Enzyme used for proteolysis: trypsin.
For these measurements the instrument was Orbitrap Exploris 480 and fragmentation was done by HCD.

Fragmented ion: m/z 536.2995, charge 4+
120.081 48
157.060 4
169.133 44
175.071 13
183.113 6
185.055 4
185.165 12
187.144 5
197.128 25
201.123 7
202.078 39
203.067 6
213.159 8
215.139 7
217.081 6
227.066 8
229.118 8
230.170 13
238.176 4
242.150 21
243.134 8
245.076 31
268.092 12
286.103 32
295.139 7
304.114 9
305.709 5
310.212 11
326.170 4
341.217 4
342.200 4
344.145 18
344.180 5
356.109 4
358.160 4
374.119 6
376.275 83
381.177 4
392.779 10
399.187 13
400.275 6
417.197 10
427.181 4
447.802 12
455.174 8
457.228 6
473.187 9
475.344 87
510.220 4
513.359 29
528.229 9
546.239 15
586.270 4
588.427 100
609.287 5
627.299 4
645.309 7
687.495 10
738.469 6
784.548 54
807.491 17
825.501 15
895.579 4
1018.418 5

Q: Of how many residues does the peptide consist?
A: 17 residues in total.

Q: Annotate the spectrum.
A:
  169.133 PV-CO internal
  175.071 a2
  185.055 b2-H2O
  185.165 VL-CO internal
  187.144 TL-CO internal
  197.128 PV internal
  201.123 EV-CO internal
  203.067 b2
  213.159 VL internal
  215.139 TL internal
  217.081 ED-CO internal
  227.066 ED-H2O internal
  229.118 EV internal
  230.170 whole tag
  238.176 y2++
  242.150 LQ internal
  243.134 LE internal
  245.076 ED internal
  286.103 b3-H2O
  304.114 b3
  310.212 PVL internal
  326.170 TLE-H2O internal
  341.217 VLQ internal
  342.200 LEV internal
  344.145 VED internal
  344.180 TLE internal
  356.109 EDE-H2O internal
  358.160 EVE internal
  374.119 EDE internal
  376.275 y1
  392.779 y5++
  399.187 b4-H2O
  417.197 b4
  457.228 DEVL internal
  473.187 EVED internal
  475.344 y2
  528.229 b5-H2O
  546.239 b5
  588.427 y3
  627.299 b6-H2O
  645.309 b6
  687.495 y4
  784.548 y5
  895.579 y6-NH3
  1018.418 b9

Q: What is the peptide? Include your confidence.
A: DSTLEVEDEVLQPVLVK[TMT6plex]
Confidence: 0.99